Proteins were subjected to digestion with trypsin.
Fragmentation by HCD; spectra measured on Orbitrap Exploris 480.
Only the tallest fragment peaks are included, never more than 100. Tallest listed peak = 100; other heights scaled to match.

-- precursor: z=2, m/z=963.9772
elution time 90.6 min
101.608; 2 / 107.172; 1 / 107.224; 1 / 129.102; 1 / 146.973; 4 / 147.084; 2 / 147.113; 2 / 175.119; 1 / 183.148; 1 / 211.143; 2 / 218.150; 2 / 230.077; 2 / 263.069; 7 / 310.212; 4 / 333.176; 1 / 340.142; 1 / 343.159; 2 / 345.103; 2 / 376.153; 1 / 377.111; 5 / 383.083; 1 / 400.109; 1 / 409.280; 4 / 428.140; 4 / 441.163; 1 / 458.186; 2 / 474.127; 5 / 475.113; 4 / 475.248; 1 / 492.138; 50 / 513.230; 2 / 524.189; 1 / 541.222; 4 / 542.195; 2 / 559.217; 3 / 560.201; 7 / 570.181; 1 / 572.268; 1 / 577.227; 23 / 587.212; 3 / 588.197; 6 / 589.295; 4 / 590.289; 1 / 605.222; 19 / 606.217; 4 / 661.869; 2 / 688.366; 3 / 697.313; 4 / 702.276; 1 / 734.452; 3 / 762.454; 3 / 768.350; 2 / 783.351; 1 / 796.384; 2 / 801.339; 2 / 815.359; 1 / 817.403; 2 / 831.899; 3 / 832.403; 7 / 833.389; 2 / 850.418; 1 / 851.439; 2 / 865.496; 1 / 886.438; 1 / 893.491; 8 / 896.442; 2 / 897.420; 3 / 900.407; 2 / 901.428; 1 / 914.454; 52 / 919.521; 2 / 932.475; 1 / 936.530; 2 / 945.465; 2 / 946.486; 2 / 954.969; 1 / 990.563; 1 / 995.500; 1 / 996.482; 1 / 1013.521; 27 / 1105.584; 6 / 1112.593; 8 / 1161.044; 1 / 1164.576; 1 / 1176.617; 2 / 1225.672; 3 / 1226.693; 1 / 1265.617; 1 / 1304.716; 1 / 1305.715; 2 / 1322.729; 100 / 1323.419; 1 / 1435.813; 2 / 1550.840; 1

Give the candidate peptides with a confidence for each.
M[Oxidation]DNDIPLVVPEVNAADAK
ID confidence: near certain

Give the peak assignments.
129.102 → y1-H2O
147.113 → y1
183.148 → int. IP-CO
211.143 → int. IP
218.150 → y2
230.077 → int. DN
263.069 → b2
310.212 → int. PLV
333.176 → y3
343.159 → int. NDI
345.103 → int. DND
377.111 → b3
409.280 → int. PLVV
428.140 → b4-CH4SO
458.186 → int. DNDI
474.127 → b4-H2O
475.113 → b4-NH3
475.248 → y5
492.138 → b4
541.222 → b5-CH4SO
572.268 → y6-NH3
577.227 → a5
587.212 → b5-H2O
588.197 → b5-NH3
589.295 → y6
605.222 → b5
661.869 → y13++
688.366 → y7
702.276 → b6
815.359 → b7
817.403 → y8
896.442 → y9-H2O
914.454 → y9
954.969 → prec-H2O++
1013.521 → y10
1112.593 → y11
1225.672 → y12
1304.716 → y13-H2O
1305.715 → y13-H2O M+1
1322.729 → y13
1435.813 → y14
1550.840 → y15

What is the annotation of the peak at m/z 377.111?
m/z 377.111, ion b3, the first 3 residues (MDN), charge 1+.

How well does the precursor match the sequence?
The error is -0.3 ppm relative to the theoretical m/z of 963.9775.

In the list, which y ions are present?
y1, y2, y3, y5, y6, y7, y8, y9, y10, y11, y12, y13, y14 and y15.

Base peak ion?
Peak m/z 1322.729 -> y13: the last 13 residues (PLVVPEVNAADAK), charge 1+.